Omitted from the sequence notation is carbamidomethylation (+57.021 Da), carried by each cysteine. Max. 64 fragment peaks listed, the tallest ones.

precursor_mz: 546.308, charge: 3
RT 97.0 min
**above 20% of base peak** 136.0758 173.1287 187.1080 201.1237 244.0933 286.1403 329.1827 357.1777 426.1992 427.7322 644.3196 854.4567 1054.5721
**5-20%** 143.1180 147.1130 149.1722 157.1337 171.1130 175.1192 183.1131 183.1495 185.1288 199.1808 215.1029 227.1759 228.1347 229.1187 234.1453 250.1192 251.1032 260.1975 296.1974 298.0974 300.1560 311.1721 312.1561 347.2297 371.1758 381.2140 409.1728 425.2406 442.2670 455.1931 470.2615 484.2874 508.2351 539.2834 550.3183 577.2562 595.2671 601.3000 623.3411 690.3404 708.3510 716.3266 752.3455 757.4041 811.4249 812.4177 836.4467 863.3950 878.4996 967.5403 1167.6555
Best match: IGDAILSLPLCHSLK (confident, 99%)
PTMs: only the fixed ones | Elemental formula: C73H125N19O21S | Monoisotopic mass: 1635.9018 Da | Share of listed intensity explained: 49% | Bonds covered: 13 of 14 | Protein's organism: Fusobacterium nucleatum | Observed mass: 1635.902 Da | Residues the ladder does not order: I1-G2
Identified fragments: a2 at 143.12 | y1 at 147.11 | b2 at 171.11 | internal-GDA at 244.09 | y2 at 260.20 | b3 at 286.14 | internal-DAI at 300.16 | a4 at 329.18 | y3 at 347.23 | b4 at 357.18 | internal-PLC at 371.18 | y7^2 at 427.73 | a5 at 442.27 | b5 at 470.26 | y4 at 484.29 | internal-PLCH at 508.24 | internal-PLCHS at 595.27 | y5 at 644.32 | internal-PLCHSL at 708.35 | y6 at 757.40 | y7-H2O at 836.45 | y7 at 854.46 | y8 at 967.54 | y9 at 1054.57 | y10 at 1167.66

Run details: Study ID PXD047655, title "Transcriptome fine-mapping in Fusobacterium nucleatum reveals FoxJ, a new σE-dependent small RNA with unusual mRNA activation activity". The sample comes from Fusobacterium nucleatum subsp. nucleatum ATCC 23726. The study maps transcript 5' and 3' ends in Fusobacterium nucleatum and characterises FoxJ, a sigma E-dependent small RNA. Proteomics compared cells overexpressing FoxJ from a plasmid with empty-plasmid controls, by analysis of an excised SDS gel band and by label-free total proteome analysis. Sample conditions: strain: ATCC 23726; material: cells; genome: NZ_CP028109.1. The proteins had been digested by trypsin. Instrument used: Orbitrap Fusion. Fragmentation used: HCD.